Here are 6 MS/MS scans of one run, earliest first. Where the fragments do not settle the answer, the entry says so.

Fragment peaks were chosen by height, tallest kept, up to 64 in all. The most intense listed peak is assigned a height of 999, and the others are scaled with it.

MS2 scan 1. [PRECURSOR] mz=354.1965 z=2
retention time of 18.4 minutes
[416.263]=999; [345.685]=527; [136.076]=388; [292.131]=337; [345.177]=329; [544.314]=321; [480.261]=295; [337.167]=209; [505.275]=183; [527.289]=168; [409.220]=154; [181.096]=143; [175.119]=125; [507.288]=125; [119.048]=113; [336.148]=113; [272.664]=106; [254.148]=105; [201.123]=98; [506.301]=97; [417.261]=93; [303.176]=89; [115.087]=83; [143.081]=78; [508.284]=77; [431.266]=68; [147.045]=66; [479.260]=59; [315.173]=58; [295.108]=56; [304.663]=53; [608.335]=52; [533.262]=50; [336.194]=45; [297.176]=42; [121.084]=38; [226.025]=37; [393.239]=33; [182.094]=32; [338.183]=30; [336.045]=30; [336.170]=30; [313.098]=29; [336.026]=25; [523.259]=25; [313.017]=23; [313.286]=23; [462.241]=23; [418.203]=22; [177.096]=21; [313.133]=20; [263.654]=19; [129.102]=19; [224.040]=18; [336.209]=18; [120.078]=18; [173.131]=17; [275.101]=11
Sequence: unassigned

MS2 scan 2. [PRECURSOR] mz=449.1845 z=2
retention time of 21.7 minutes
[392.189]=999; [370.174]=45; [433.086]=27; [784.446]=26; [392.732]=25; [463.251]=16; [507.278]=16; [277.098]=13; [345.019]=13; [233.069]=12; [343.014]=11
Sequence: no reliable match

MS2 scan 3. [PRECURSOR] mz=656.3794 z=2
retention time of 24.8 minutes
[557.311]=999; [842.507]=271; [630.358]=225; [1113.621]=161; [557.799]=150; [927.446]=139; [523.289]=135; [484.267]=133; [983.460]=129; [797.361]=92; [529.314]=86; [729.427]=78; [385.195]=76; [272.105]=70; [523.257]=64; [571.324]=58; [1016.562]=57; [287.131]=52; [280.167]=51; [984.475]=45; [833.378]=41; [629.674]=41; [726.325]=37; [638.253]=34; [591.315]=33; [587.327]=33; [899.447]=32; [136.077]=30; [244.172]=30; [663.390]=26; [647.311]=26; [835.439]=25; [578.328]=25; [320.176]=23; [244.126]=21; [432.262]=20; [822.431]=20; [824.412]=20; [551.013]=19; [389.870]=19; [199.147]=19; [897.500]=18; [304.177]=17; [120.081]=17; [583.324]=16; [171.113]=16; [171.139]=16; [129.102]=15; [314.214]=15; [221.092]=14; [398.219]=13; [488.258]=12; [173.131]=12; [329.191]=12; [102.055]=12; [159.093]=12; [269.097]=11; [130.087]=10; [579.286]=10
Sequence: VVPC[+71.0371]LVTPVTGR 0.90
Annotation: b2 at 199.15, PC[+71.0371]L internal at 385.20, y4 at 432.26, C[+71.0371]LVT internal at 488.26, y5 at 529.31, y10(2+) at 557.31, b5 at 583.32, y6 at 630.36, y7 at 729.43, y8 at 842.51, y9 at 1016.56, y10 at 1113.62

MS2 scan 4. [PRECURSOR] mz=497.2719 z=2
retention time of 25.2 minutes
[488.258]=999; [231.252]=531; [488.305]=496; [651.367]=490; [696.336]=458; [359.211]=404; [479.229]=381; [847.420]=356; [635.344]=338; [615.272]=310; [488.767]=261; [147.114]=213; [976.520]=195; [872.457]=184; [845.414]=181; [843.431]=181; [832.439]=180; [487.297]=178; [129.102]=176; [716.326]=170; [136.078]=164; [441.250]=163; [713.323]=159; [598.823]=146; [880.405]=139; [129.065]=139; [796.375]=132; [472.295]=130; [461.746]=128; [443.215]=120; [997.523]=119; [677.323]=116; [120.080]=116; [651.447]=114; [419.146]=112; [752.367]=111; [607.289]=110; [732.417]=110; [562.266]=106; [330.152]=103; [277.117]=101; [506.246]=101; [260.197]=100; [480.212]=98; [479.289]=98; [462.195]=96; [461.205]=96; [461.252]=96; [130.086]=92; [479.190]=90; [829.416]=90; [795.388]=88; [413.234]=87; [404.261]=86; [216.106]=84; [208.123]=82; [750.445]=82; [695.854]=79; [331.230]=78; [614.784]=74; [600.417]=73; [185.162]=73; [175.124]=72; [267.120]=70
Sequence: QDVYDLLK 0.80; alternatively something unlisted 0.20
Annotation: y1-18 at 129.10, y1-17 at 130.09, immonium Y at 136.08, y1 at 147.11, y2 at 260.20, precursor-18(2+) at 488.26, y4 at 488.31, y5 at 651.37, b6-18 at 716.33, y6-18 at 732.42, y6 at 750.45, b7-18 at 829.42, b7 at 847.42

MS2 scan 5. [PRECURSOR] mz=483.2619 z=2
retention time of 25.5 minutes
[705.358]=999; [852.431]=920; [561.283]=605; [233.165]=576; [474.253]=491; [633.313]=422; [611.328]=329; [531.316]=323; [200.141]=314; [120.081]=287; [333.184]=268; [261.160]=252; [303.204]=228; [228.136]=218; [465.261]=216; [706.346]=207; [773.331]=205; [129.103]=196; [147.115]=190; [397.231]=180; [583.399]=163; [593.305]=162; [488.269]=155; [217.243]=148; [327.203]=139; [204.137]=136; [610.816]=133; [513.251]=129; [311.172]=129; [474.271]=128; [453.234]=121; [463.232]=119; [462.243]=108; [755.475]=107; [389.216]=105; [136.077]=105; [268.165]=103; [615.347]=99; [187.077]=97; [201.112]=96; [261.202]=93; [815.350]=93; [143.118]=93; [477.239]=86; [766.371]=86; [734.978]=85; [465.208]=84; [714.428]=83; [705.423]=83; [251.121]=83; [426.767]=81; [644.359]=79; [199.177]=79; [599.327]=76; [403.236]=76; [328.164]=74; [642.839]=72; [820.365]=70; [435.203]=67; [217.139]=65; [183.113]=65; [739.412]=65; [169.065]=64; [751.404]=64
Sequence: IFC[+71.0371]LDGVK 0.90
Annotation: immonium F at 120.08, y1-18 at 129.10, y1 at 147.12, a2 at 233.17, b2 at 261.16, y3 at 303.20, b3 at 435.20, precursor-18(2+) at 474.25, y5 at 531.32, y6 at 705.36, y7 at 852.43

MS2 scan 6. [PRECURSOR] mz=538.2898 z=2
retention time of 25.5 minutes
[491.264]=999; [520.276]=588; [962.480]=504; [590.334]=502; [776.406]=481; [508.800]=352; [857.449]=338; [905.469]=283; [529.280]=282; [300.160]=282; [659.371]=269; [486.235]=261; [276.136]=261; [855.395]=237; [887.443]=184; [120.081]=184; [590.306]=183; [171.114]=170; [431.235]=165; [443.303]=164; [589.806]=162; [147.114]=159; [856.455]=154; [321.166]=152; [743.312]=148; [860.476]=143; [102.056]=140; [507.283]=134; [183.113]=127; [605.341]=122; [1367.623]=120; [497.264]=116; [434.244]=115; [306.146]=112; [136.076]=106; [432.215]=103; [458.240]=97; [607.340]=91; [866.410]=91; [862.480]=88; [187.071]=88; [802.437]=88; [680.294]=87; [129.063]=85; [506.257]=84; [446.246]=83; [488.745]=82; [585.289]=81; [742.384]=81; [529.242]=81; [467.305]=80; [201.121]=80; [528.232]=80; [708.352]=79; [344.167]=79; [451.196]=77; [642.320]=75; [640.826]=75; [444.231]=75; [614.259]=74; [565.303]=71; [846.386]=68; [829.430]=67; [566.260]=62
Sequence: LGEWVGLC[+71.0371]K 0.90
Annotation: immonium E at 102.06, y1 at 147.11, b2 at 171.11, b3 at 300.16, y3 at 434.24, y7-18(2+) at 444.23, a4 at 458.24, b4 at 486.24, y4 at 491.26, precursor-18(2+) at 529.28, y5 at 590.33, b6 at 642.32, y6 at 776.41, y7-18 at 887.44, y7 at 905.47, y8 at 962.48

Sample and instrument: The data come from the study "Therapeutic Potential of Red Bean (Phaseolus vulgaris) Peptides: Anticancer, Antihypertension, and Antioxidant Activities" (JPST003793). Organism(s): Homo sapiens. The study isolated anticancer peptides from a pepsin hydrolysate of germinated red bean protein and identified RB-8 (LIIPATSTKFL) as active against colorectal and cervical cancer cells. Shotgun proteomics compared CaCO2 and SiHa cells treated with RB-8 at its IC50 for 24 h against untreated cells, in triplicate. Cells lysed in 0.5% SDS, acetone-precipitated, reduced (DTT), alkylated (iodoacetamide), trypsin-digested in solution; nanoLC on Acclaim PepMap C18, 30 min 5–55% acetonitrile gradient, Bruker impact II Q-TOF, CaptiveSpray ESI, CID MS/MS. Sample conditions: strain: SiHa (cervical carcinoma); material: cells; treatment: untreated; time: 24 h; medium: DMEM with 10% fetal bovine serum; method: nanoLC-Q-TOF shotgun proteomics. Protein digestion was performed with trypsin.